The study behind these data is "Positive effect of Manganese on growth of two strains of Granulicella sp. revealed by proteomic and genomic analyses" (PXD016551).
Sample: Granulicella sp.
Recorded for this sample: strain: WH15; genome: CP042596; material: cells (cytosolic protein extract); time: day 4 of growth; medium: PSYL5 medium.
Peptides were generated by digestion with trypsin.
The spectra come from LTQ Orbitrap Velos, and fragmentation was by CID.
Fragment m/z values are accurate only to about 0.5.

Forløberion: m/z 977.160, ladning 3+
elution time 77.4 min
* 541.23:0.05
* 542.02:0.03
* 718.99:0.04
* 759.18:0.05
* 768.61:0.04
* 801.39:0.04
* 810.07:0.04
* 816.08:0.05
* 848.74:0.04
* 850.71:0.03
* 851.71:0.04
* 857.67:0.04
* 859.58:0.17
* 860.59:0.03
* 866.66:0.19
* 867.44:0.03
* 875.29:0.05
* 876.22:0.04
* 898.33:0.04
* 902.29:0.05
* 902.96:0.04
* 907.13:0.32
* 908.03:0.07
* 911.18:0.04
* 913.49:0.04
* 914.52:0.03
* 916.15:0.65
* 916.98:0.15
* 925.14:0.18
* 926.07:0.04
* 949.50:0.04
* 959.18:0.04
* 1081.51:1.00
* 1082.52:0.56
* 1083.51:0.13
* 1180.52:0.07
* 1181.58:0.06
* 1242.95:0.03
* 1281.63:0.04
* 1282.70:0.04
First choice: KAAEDYLGTSVTEAVITVPAYFNDAQR (90%)
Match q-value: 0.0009
Measured neutral mass: 2928.458 Da
Annotation:
541.23: y9++
718.99: b14++
768.61: b15++
866.66: b17-H2O++
913.49: y7
916.15: b18-H2O++
925.14: b18++
949.50: b9
1081.51: y9
1082.52: y9 iso1
1180.52: y10
1181.58: y10 iso1
1281.63: y11
1282.70: y11 iso1